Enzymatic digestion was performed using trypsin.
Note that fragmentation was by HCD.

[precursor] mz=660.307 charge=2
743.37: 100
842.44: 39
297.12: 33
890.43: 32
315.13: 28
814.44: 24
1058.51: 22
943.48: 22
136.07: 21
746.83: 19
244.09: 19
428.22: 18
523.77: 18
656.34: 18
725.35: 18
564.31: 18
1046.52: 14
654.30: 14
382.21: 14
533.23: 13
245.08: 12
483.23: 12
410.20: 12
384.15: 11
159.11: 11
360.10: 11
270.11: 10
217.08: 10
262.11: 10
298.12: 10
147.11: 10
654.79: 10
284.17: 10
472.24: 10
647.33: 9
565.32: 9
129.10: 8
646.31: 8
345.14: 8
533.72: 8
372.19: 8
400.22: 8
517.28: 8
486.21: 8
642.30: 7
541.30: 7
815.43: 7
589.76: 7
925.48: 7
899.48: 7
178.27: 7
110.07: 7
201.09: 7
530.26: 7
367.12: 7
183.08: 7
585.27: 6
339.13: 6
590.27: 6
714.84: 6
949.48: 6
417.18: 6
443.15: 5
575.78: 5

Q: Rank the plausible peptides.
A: RDGVLDSVTDQD - 99%

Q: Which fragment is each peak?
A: 262.11 [y2], 428.22 [b4], 541.30 [b5], 656.34 [b6], 743.37 [b7], 372.19 [b7(2+)], 842.44 [b8], 943.48 [b9], 472.24 [b9(2+)], 1058.51 [b10], 244.09 [y2-H2O], 245.08 [y2-NH3], 360.10 [y3-NH3], 725.35 [b7-H2O], 925.48 [b9-H2O], 585.27 [b11-NH3(2+)], 814.44 [a8], 345.14 [internal-TDQ]

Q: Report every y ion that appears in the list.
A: y2.

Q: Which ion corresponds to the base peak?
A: m/z 743.37, ion b7, the first 7 residues (RDGVLDS), charge 1+.

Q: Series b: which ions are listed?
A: b4, b5, b6, b7, b8, b9 and b10.